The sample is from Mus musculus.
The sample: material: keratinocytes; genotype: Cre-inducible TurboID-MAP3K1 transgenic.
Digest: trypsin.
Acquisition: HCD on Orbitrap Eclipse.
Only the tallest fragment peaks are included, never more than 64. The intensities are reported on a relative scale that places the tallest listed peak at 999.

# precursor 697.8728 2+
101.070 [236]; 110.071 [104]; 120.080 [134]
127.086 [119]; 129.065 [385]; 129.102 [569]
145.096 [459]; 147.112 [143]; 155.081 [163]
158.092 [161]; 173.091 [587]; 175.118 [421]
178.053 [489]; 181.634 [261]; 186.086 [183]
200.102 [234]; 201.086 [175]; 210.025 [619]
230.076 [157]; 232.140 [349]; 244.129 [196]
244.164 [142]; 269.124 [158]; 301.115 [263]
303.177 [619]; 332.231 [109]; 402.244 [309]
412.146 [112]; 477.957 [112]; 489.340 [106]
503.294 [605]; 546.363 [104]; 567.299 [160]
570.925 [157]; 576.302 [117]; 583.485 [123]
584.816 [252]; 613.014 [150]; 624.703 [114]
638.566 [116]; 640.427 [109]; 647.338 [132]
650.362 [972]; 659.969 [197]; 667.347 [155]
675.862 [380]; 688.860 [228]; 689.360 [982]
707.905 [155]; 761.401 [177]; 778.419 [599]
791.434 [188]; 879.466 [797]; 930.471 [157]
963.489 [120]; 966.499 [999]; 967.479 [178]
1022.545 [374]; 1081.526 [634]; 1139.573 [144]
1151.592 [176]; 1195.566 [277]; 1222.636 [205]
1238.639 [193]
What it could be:
1. RVTAYTVD(cam)VTGR (75%)
Fragment annotation: {"y1": 175.118, "y2": 232.140, "y8": 967.479, "y10": 1139.573, "y11": 1238.639, "b7": 791.434, "b8": 963.489, "y1-17": 158.092, "prec-18(2+)": 688.860, "prec-17(2+)": 689.360}